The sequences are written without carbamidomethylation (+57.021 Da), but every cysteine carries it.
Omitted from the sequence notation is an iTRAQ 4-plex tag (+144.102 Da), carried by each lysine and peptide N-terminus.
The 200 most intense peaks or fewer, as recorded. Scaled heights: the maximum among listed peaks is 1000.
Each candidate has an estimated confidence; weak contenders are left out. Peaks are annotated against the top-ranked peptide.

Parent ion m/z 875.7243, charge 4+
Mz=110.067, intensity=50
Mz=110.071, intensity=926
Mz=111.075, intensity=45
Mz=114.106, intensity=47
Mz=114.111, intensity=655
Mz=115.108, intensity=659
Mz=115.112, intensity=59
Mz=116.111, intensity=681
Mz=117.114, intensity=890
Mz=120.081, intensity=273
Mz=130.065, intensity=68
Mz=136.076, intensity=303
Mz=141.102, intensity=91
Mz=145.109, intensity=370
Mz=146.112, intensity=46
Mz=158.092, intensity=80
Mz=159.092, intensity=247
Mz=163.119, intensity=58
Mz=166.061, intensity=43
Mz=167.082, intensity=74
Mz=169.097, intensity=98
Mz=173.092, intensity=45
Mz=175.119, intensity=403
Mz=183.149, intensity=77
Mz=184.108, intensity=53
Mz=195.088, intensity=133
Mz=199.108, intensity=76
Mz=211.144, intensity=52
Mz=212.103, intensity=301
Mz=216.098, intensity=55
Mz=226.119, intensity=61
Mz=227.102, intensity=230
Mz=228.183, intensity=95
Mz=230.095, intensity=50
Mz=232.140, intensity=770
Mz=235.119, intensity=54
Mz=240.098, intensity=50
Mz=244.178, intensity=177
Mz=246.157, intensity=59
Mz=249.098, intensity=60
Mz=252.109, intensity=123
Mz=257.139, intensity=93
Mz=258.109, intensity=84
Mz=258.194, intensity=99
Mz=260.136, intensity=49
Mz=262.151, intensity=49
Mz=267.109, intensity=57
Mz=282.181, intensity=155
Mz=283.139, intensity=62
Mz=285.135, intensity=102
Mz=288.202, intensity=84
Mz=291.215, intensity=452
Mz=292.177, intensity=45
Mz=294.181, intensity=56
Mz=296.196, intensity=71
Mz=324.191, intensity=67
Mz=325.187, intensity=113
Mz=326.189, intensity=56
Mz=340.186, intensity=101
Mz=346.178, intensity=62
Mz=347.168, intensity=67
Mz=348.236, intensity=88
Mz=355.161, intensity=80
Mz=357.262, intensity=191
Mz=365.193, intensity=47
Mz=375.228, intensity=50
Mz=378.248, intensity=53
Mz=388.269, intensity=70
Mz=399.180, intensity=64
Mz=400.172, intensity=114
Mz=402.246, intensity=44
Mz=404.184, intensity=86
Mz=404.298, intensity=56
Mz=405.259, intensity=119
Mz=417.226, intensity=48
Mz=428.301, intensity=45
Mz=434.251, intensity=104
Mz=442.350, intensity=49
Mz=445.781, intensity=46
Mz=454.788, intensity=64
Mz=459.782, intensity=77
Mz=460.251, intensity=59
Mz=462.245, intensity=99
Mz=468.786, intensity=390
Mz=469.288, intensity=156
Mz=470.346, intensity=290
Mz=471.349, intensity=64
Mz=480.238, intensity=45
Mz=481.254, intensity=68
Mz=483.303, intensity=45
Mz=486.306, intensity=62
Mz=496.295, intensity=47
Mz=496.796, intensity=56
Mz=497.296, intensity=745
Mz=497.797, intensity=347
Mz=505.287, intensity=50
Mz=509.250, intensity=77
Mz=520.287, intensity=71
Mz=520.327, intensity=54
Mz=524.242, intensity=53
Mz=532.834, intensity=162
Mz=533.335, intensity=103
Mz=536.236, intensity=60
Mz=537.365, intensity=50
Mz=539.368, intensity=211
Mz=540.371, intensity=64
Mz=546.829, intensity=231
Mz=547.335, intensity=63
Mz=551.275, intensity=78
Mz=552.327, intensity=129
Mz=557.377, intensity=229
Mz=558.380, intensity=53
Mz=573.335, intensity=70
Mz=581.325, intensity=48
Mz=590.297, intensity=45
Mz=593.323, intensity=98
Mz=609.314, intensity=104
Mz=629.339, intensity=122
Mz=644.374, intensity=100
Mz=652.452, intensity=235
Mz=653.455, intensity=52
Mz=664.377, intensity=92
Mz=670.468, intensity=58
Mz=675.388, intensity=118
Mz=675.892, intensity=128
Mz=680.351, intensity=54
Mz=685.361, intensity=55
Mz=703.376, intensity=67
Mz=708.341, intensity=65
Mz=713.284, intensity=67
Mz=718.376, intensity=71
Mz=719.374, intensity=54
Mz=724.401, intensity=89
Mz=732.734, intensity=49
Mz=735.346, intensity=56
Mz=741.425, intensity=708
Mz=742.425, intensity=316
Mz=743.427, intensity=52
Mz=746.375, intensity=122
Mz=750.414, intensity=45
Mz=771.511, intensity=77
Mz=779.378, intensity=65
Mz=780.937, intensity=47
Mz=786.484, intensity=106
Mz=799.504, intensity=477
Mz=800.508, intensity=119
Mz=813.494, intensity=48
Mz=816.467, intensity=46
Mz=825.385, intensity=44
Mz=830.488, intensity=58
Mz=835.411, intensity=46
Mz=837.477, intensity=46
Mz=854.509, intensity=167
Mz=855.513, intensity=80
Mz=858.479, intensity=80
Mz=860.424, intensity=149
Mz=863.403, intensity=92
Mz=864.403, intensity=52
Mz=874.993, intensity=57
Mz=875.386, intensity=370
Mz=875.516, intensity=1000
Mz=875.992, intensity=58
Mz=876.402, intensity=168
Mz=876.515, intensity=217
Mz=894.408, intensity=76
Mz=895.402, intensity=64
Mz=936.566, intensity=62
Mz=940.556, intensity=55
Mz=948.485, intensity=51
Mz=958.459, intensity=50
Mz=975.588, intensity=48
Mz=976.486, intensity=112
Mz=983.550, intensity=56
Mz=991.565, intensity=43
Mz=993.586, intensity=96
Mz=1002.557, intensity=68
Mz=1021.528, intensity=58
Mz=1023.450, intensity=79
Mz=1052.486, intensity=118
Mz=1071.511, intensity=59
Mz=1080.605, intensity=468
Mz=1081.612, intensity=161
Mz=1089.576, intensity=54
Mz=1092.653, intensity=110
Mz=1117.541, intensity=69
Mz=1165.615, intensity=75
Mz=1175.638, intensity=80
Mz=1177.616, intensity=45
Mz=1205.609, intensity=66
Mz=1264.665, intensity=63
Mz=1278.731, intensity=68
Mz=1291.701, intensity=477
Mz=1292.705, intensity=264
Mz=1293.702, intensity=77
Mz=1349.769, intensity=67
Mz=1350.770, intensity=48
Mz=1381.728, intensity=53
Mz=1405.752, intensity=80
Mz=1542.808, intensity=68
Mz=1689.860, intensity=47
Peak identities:
110.071,immonium H
111.075,immonium H M+1
114.106,reporter ion
114.111,reporter ion
115.108,reporter ion
115.112,reporter ion
116.111,reporter ion
117.114,reporter ion
120.081,immonium F
141.102,int AP-CO
145.109,whole tag
146.112,whole tag M+1
158.092,y1-NH3
159.092,immonium W
169.097,int AP
175.119,y1
183.149,int IP-CO
184.108,int PN-CO
195.088,int HG
199.108,int PE-CO
211.144,int IP
212.103,int PN
227.102,int PE
232.140,y2
244.178,b1
249.098,int EH-H2O
252.109,int HN
257.139,int HF-CO
267.109,int EH
282.181,int IPA
283.139,int APN
285.135,int HF
325.187,int PNL
326.189,int PNL M+1
340.186,int PEI
347.168,y3
357.262,b2
365.193,int NLH
399.180,int FHN
442.350,a3
459.782,b7-H2O++
460.251,y4
462.245,int PNLH
468.786,b7++
469.288,b7++ M+1
470.346,b3
471.349,b3 M+1
480.238,int HGVW
497.296,b8++
497.797,b8++ M+1
536.236,int HFHN
539.368,b4-H2O
540.371,b4-H2O M+1
546.829,b9++
547.335,b9++ M+1
557.377,b4
558.380,b4 M+1
573.335,y5
609.314,int PNLHF
644.374,y6
652.452,b5-H2O
653.455,b5-H2O M+1
670.468,b5
675.388,b11++
675.892,b11++ M+1
685.361,y18+++
703.376,y13++
724.401,y7-NH3
741.425,y7
742.425,y7 M+1
743.427,y7 M+2
746.375,int PNLHFH
771.511,a6
780.937,b13++
799.504,b6
800.508,b6 M+1
837.477,b14++
854.509,y8
855.513,y8 M+1
936.566,b7
983.550,y9
993.586,b8
1080.605,y10
1081.612,y10 M+1
1092.653,b9
1177.616,y11-NH3
1278.731,b10
1291.701,y12
1292.705,y12 M+1
1293.702,y12 M+2
1349.769,b11
1350.770,b11 M+1
1405.752,y13
1542.808,y14
1689.860,y15
Peptide call: VLLSLEHGVWAPNLHFHNPNPEIPALLDGR (confidence 0.99)
Modifications: only the fixed ones; Elemental formula: C159[13C]3H247N44[15N]O42; From protein: Fatty acid synthase (Fasn, P19096); Protein's organism: Mus musculus; Order taken from the database: P19-N20

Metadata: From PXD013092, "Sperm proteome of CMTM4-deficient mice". Organism of origin: Mus musculus. The sample: material: sperm; itraq mix: Cmtm4 knockout and wild type. Proteolytic enzyme: trypsin. Acquisition was done on Q Exactive.